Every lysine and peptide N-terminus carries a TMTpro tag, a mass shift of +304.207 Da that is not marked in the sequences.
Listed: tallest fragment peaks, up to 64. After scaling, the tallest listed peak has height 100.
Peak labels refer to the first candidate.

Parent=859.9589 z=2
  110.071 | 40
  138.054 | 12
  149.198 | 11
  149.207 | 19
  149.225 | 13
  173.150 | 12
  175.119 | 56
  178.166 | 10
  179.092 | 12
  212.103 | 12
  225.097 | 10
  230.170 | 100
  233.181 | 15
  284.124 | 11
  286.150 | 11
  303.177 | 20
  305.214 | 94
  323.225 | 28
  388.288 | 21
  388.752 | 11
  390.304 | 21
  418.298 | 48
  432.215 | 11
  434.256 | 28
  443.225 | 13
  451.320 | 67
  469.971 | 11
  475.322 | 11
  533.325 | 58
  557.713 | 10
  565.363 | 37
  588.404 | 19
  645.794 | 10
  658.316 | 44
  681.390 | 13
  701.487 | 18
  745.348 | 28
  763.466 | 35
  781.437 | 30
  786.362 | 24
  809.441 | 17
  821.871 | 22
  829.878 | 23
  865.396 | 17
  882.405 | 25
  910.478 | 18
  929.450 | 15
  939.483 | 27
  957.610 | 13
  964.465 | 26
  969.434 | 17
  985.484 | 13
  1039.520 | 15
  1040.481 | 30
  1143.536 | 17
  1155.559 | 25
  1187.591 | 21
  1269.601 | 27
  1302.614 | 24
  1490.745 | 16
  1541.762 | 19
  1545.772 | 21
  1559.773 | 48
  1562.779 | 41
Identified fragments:
451.320: y(1) +K
565.363: y(2) +N
781.437: y(4) +SE
910.478: y(5) +E
1039.520: y(6) +E
418.298: b(1) +L
533.325: b(2) +D
809.441: b(4) +FE
390.304: a(1)
305.214: whole tag
Interpretation: LDFEESENK [near certain]
Molecular formula: C63[13C]14H121N13[15N]4O26 | Calculated monoisotopic mass: 1717.9020 Da | Precursor mass error: +0.7 ppm | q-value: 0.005 | Protein: Bromodomain-containing protein 8 (Brd8, Q8R3B7) | Species: Mus musculus | Precursor neutral mass: 1717.903 Da

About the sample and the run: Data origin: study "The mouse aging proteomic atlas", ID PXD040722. Sample from Mus musculus. Sample conditions: strain: C57BL/6J; genotype: wild type; mixed in run: ages 6, 15, 24 and 30 months. Proteolytic enzyme: trypsin. Acquisition was done on Orbitrap Fusion Lumos.